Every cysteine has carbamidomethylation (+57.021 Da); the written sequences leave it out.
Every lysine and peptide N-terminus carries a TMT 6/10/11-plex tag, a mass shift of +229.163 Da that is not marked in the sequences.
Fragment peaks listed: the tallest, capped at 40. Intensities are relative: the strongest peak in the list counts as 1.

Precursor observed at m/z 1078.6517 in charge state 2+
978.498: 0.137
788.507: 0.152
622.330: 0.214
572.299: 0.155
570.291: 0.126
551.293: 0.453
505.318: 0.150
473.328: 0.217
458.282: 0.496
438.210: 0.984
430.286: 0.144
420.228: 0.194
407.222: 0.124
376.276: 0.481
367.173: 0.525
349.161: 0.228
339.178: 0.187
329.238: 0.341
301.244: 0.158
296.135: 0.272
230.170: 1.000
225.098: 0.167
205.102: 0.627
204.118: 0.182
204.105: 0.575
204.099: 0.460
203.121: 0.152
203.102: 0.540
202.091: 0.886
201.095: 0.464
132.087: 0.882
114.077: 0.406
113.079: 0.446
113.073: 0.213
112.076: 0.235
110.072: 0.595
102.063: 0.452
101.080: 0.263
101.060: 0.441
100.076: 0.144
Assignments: 376.276 y1 +K; 505.318 y2 +E; 788.507 y5 +GLL; 329.238 b1 +V; 458.282 b2 +E; 301.244 a1; 430.286 a2; 230.170 cleaved tag
Proposed sequence: VEPSTVVNTVLGLLEK
Chance of being right: 0.90
Modified residues: only the fixed ones
Error: +0.9 ppm
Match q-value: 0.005
Order not shown by the fragments: P3-L11, G12-L14

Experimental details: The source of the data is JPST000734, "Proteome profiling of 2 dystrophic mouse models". The specimen is from Mus musculus. Sample conditions: strain: C57BL/6 background; material: tibialis anterior muscle; health: mixed: healthy and Duchenne muscular dystrophy models; multiplexed genotypes: wild type, mdx, mdx52 (3 mice each); fraction: IEF fraction 53. Digest: trypsin. Which instrument and fragmentation? Q Exactive and HCD.